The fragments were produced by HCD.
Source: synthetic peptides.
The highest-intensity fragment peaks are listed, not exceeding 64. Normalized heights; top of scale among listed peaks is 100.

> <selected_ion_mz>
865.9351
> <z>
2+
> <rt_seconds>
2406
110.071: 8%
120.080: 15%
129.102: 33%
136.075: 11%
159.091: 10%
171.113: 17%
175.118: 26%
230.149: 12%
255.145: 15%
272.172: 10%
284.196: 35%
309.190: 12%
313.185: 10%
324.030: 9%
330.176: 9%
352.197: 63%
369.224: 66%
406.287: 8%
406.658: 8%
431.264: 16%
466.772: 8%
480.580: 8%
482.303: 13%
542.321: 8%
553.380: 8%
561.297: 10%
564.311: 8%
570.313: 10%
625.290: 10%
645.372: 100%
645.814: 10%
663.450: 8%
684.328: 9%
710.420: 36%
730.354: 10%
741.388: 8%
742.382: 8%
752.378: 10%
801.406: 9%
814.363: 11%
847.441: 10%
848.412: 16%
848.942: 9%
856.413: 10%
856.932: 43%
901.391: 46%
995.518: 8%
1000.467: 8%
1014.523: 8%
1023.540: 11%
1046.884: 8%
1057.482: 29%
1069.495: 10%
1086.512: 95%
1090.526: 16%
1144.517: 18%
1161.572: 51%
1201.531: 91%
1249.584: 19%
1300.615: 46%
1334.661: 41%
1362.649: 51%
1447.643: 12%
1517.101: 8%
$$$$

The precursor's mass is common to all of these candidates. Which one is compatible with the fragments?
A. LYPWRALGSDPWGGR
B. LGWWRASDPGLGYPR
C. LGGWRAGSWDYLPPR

The answer is LGGWRAGSWDYLPPR, option C. b and y ions matched in the spectrum: 1 for A, 4 for B and 15 for C.

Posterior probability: 90%
Annotation:
ion	m/z
y5	645.372
b10	1086.512
y3	369.224
y3-NH3	352.197
b12	1362.649
y10	1161.572
prec-H2O²⁺	856.932
a12	1334.661
y1	175.118
b11	1249.584
b2	171.113
y9	1090.526
y2-NH3	255.145
y4	482.303
imm Y	136.075
imm W	159.091
b11²⁺	625.290
y12²⁺	752.378
b5	570.313
b13²⁺	730.354
y2	272.172
y6-H2O	742.382
a5	542.321